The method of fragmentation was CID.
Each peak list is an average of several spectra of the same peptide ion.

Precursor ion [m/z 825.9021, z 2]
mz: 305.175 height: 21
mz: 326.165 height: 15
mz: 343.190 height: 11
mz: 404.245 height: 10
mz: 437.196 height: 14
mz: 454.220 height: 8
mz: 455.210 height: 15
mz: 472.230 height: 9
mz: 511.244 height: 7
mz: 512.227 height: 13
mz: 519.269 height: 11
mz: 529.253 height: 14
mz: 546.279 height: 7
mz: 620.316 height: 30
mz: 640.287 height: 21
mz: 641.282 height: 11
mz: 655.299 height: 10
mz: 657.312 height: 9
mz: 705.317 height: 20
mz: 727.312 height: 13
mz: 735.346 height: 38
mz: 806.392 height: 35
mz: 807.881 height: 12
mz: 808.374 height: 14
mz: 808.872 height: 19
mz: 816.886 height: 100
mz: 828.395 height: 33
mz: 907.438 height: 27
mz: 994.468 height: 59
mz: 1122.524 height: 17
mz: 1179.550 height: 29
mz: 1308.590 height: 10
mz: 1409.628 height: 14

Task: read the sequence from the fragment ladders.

The precursor appears at m/z 825.9021 with charge 2+; its neutral mass is 1649.790 Da.

From a start of water plus a proton (19.018), the y ions read from the C-terminal end:
y 305.175: +286.157 = an unresolved gap
y 404.245: +99.070 = V
y 519.269: +115.024 = D
y 620.316: +101.047 = T
y 806.392: +186.076 = W
y 907.438: +101.046 = T
y 994.468: +87.030 = S
y 1122.524: +128.056 = Q
y 1179.550: +57.026 = G
y 1308.590: +129.040 = E
y 1409.628: +101.038 = T
Spacing between the final y ion and MH+: 241.17 = possibly K + L/I (order not shown)

b-ion series, N-terminus onward, starting at 1.007 (a proton):
b 343.190: +342.183 = possibly R + W (order not shown)
b 472.230: +129.040 = E
b 529.253: +57.023 = G
b 657.312: +128.059 = Q

Result: <241.17>TEGQSTWTDV<286.157>, incomplete where a mass is shown.

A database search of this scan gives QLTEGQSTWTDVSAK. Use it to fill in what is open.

- QL: calculated 241.143, observed 241.17
- SAK: calculated 286.164, observed 286.157
Whole peptide: calculated 1649.790 Da, measured 1649.790.

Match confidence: 0.99
Matched peaks: 305.175 y3 +SAK; 404.245 y4 +V; 519.269 y5 +D; 620.316 y6 +T; 806.392 y7 +W; 907.438 y8 +T; 454.220 y8^2+; 994.468 y9 +S; 1122.524 y10 +Q; 1179.550 y11 +G; 1308.590 y12 +E; 1409.628 y13 +T; 705.317 y13^2+; 343.190 b3 +QLT; 472.230 b4 +E; 529.253 b5 +G; 657.312 b6 +Q; 326.165 b3-NH3; 455.210 b4-NH3; 511.244 b5-H2O; 512.227 b5-NH3; 640.287 b6-NH3; 727.312 b7-NH3; 816.886 prec-H2O^2+; 641.282 b6-NH3 isotope